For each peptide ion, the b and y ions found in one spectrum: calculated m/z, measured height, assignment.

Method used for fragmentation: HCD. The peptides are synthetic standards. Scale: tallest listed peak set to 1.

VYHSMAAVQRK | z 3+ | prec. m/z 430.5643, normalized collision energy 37
* 147.113,0.060 = y1
* 216.140,0.020 = y3^2
* 244.119,0.020 = b4^2
* 263.139,0.050 = b2
* 265.674,0.170 = y4^2
* 303.214,0.150 = y2
* 336.711,0.080 = y6^2
* 400.198,0.300 = b3
* 431.272,1.000 = y3
* 445.747,0.070 = y8^2
* 487.230,0.190 = b4
* 514.277,0.170 = y9^2
* 530.341,0.700 = y4
* 595.809,0.030 = y10^2
* 601.378,0.560 = y5
* 618.270,0.070 = b5
* 672.415,0.590 = y6
* 689.308,0.110 = b6
* 760.345,0.050 = b7
* 803.456,0.320 = y7
* 890.488,0.740 = y8

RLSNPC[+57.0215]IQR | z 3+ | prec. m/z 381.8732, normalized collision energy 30
* 175.119,0.360 = y1
* 270.192,0.100 = b2
* 284.664,0.160 = b5^2
* 303.178,0.320 = y2
* 337.176,0.530 = y5^2
* 357.224,0.170 = b3
* 416.262,0.760 = y3
* 471.267,1.000 = b4
* 568.320,0.040 = b5
* 576.292,0.840 = y4
* 673.345,0.180 = y5
* 728.351,0.030 = b6

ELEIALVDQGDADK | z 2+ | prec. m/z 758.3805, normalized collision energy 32
* 147.113,0.100 = y1
* 243.134,0.540 = b2
* 262.140,0.100 = y2
* 333.177,0.160 = y3
* 372.177,0.550 = b3
* 448.204,0.070 = y4
* 485.261,0.070 = b4
* 505.225,0.250 = y5
* 556.298,0.150 = b5
* 633.284,0.360 = y6
* 669.382,0.040 = b6
* 748.311,0.710 = y7
* 847.379,0.730 = y8
* 960.463,0.740 = y9
* 1031.500,1.000 = y10
* 1144.584,0.320 = y11
* 1273.627,0.170 = y12

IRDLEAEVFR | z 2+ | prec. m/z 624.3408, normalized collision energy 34
* 175.119,0.740 = y1
* 270.192,0.190 = b2
* 322.187,0.100 = y2
* 349.695,0.010 = b6^2
* 385.219,0.230 = b3
* 414.217,0.040 = b7^2
* 421.256,0.370 = y3
* 498.303,0.050 = b4
* 550.298,0.080 = y4
* 567.799,0.160 = y9^2
* 621.336,0.550 = y5
* 627.346,0.300 = b5
* 698.383,0.170 = b6
* 750.378,0.300 = y6
* 827.426,1.000 = b7
* 863.462,0.420 = y7
* 926.494,0.430 = b8
* 978.489,0.890 = y8
* 1073.563,0.200 = b9

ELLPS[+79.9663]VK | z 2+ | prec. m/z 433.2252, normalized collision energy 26
* 147.113,0.270 = y1
* 243.134,0.310 = b2
* 246.181,0.060 = y2
* 255.620,0.180 = y4^2
* 312.162,0.200 = y5^2
* 413.180,0.170 = y3
* 510.232,1.000 = y4
* 623.316,0.400 = y5
* 736.400,0.050 = y6